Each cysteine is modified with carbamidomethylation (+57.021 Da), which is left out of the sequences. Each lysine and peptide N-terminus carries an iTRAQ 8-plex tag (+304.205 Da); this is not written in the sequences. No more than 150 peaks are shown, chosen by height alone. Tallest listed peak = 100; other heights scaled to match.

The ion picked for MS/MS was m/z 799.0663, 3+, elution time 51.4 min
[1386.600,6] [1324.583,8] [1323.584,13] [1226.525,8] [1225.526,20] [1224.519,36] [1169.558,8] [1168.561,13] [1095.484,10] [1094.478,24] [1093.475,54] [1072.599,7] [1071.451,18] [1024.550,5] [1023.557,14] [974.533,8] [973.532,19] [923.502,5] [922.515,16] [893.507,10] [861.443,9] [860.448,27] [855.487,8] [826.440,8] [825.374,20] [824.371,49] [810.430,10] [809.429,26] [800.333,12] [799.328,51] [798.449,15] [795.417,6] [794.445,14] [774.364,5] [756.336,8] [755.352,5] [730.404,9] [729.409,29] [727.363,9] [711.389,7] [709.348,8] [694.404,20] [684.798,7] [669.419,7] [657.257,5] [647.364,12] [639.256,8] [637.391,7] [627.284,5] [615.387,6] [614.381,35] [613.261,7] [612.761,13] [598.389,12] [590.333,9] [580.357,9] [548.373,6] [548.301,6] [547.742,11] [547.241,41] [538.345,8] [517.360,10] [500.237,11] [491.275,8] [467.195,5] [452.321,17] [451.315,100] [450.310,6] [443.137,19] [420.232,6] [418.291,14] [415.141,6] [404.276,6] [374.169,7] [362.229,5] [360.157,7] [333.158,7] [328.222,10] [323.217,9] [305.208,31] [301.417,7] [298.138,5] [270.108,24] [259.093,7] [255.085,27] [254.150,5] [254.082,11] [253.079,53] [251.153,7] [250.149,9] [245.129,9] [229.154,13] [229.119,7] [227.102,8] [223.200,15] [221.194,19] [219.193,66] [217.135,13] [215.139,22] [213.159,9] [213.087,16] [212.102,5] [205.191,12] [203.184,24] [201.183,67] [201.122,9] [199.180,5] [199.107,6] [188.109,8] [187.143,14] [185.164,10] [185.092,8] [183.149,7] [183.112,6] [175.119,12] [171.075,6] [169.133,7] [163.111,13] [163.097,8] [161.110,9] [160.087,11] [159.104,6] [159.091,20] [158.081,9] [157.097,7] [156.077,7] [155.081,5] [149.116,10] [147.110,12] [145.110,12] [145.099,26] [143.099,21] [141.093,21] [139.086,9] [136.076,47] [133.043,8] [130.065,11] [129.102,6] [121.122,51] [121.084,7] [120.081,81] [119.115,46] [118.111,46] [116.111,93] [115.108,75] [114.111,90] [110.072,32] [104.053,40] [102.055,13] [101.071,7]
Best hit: GESMDPDGMVVLMDYK 0.99
Formula: C89[13C]14H167N23[15N]2O33S3 | Theoretical neutral mass: 2394.1731 Da | Cleavages seen: 11 of 15 | Observed mass: 2394.177 Da | Specificity: one end was not made by the enzyme
Fragment ions:
ion	m/z
y1+	451.32
reporter ion	116.11
reporter ion	114.11
reporter ion	115.11
b8+	1093.48
reporter ion	121.12
b5+	824.37
imm(Y)	136.08
reporter ion	119.12
reporter ion	118.11
imm(M)	104.05
b9+	1224.52
y2+	614.38
y3+	729.41
y4+	860.45
b8+ iso1	1094.48
int. PDG	270.11
b5+ iso1	825.37
b9+ iso1	1225.53
y5+	973.53
y1+ iso1	452.32
imm(E)	102.06
b10+	1323.58
b8+ iso2	1095.48
b4+	709.35
y5+ iso1	974.53
b2+	491.28
b9+ iso2	1226.53
b10+ iso1	1324.58
int. LMD	360.16
y6+	1072.60
y2+ iso1	615.39

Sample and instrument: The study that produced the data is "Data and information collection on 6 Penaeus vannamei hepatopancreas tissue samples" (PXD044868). The sample material stems from Penaeus vannamei. Experimental condition: material: hepatopancreas; treatment: white spot syndrome virus infection; time: 12 h post infection. Proteolytic enzyme: trypsin. Data were collected on Q Exactive HF.